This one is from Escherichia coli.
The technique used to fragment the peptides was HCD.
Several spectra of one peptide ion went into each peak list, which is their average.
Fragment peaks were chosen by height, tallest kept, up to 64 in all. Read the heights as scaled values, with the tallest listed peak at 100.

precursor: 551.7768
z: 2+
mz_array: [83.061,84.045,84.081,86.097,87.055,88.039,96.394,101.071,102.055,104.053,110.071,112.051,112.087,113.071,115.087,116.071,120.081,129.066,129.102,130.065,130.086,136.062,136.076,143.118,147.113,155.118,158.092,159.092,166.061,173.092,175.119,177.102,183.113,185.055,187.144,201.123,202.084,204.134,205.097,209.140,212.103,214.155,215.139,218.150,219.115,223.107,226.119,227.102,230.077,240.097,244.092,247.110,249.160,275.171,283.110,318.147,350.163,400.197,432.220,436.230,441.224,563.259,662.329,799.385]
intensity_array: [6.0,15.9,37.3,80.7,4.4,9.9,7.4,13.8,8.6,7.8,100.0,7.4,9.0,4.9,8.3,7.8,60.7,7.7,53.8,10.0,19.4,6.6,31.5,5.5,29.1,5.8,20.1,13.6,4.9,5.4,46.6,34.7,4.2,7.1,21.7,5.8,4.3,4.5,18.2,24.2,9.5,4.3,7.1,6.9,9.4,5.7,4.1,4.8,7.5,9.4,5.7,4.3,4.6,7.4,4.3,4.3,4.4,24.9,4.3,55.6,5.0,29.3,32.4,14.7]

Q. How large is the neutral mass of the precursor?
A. Using (m/z − 1.00728) × 2, the mass is 1101.539 Da.

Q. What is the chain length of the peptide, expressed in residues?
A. A total of 9 residues.

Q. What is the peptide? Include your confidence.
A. GFVHVMQER
Confidence in the match: near certain

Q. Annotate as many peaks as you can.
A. {"84.05": "immonium E-18", "101.07": "immonium Q", "102.06": "immonium E", "104.05": "immonium M", "110.07": "immonium H", "112.09": "immonium R-17", "120.08": "immonium F", "158.09": "y1-17", "175.12": "y1", "177.10": "a2", "205.10": "b2", "400.20": "b7^2", "432.22": "y3", "441.22": "b4", "563.26": "y4", "662.33": "y5", "799.39": "b7"}

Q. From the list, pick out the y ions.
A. y1, y3, y4 and y5.

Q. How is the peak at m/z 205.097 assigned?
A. m/z 205.097, ion b2, the first 2 residues (GF), charge 1+.

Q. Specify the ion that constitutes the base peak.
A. m/z: 110.071 | Ion: immonium H | Description: the immonium ion of histidine

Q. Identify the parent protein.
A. Electron transport protein HydN (hydN, P0AAK4), residues 80 to 88.